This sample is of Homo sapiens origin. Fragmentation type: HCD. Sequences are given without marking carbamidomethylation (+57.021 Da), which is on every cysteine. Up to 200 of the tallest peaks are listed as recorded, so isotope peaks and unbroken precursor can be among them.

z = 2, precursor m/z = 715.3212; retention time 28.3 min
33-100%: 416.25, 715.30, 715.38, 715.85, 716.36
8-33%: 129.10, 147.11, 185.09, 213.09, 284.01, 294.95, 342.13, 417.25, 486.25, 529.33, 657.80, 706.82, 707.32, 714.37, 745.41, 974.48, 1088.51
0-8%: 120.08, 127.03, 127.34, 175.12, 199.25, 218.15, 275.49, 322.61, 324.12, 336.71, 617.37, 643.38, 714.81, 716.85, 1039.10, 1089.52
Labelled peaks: 147.11 -> y1+ +K; 218.15 -> y2+ +A; 416.25 -> y4+ +PT; 529.33 -> y5+ +L; 745.41 -> y7+ +SE; 974.48 -> y9+ +DN; 1088.51 -> y10+ +N; 657.80 -> y12++ +PE; 213.09 -> b2+ +DP; 342.13 -> b3+ +E; 129.10 -> y1-H2O+; 324.12 -> b3-H2O+; 185.09 -> a2+; 706.82 -> prec-NH3++; 417.25 -> y4+ 13C; 707.32 -> prec-NH3++ 13C; 1089.52 -> y10+ 13C
Match: DPENDNSELPTAK [99%]
Elemental formula: C58H92N16O26 | Cleavages seen: 9 of 12 | Neutral mass: 1428.628 Da | Residues the ladder does not order: D5-N6, S7-E8, P10-T11